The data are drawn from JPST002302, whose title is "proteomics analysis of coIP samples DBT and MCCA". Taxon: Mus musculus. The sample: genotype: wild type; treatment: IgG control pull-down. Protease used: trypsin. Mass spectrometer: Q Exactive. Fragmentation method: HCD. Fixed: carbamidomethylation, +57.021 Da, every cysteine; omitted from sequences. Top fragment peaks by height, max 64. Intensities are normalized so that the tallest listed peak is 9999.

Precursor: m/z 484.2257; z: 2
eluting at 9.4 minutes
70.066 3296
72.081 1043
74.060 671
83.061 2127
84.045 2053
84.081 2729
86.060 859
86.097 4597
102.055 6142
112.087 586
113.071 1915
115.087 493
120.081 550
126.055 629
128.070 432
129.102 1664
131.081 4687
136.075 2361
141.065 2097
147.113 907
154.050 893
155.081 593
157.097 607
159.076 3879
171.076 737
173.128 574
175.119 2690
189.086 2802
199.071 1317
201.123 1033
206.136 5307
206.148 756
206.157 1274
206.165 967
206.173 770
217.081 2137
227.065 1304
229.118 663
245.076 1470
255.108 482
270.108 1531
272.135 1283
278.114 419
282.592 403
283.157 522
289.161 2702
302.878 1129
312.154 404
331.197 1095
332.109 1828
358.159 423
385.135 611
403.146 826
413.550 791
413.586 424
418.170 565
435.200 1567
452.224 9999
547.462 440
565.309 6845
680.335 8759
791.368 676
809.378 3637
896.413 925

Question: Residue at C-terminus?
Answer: The residue is arginine (R).

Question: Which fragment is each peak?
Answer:
ion	m/z
y1	175.119
y2	289.161
y3	452.224
y4	565.309
y4 2+	283.157
y5	680.335
y6	809.378
y7	896.413
b2	159.076
b4	403.146
y2-NH3	272.135
y3-NH3	435.200
y6-H2O	791.368
b2-H2O	141.065
b3-H2O	270.108
b4-H2O	385.135
a2	131.081
internal-SE-CO	189.086
internal-SE-H2O	199.071
internal-DI-CO	201.123
internal-SE	217.081
internal-ED-H2O	227.065
internal-DI	229.118
internal-ED	245.076
internal-YN	278.114
internal-SED	332.109
internal-EDI	358.159
imm. E-H2O	84.045
imm. L/I	86.097
imm. E	102.055
imm. R-NH3	112.087
imm. Y	136.075

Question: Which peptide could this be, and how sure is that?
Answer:
#1 ASEDIYNR (0.99)

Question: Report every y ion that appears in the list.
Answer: y1, y2, y3, y4, y5, y6 and y7.